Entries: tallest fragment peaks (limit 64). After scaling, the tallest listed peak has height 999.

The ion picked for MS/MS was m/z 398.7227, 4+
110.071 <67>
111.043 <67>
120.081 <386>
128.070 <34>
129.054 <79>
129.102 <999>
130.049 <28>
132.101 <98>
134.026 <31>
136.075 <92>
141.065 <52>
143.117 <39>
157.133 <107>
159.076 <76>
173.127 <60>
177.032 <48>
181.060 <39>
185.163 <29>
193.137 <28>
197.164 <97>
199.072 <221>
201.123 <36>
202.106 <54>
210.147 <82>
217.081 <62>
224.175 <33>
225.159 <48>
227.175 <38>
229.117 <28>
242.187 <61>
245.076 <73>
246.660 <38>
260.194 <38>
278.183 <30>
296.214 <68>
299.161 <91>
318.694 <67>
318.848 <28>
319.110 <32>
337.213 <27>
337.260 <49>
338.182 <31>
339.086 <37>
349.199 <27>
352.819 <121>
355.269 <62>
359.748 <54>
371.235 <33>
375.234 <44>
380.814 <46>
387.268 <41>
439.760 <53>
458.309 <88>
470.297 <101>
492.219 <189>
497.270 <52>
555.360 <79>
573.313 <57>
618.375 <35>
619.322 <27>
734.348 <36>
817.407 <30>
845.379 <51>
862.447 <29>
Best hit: KLLDEDEIRGYKL
Probability correct: 99%
Molecular formula: C71H118N18O23
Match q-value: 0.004
Protein: 17S U2 SnRNP complex component HTATSF1 (HTATSF1, O43719)
Protein positions: 199-211
Measured neutral mass: 1590.862 Da
Order not shown by the fragments: K1-L2, R9-Y11
Annotation: y(1) = 132.101; y(2) = 260.194; y(5) 2+ = 318.694; y(6) 2+ = 375.234; y(7) 2+ = 439.760; y(8) 2+ = 497.270; b(2) = 242.187; b(3) = 355.269; b(4) = 470.297; b(2)-H2O = 224.175; b(2)-NH3 = 225.159; b(3)-H2O = 337.260; immonium Y = 136.075

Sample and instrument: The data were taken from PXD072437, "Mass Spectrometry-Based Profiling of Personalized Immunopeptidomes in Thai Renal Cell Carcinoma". This one is from Homo sapiens. Recorded for this sample: material: kidney tumour tissue; clinical group: renal cell carcinoma; extract: HLA class I immunopeptides (W6/32 immunoprecipitation); fraction: 4. The peptides under study were measured in the absence of a protease digestion step. The instrument in this experiment was Q Exactive HF.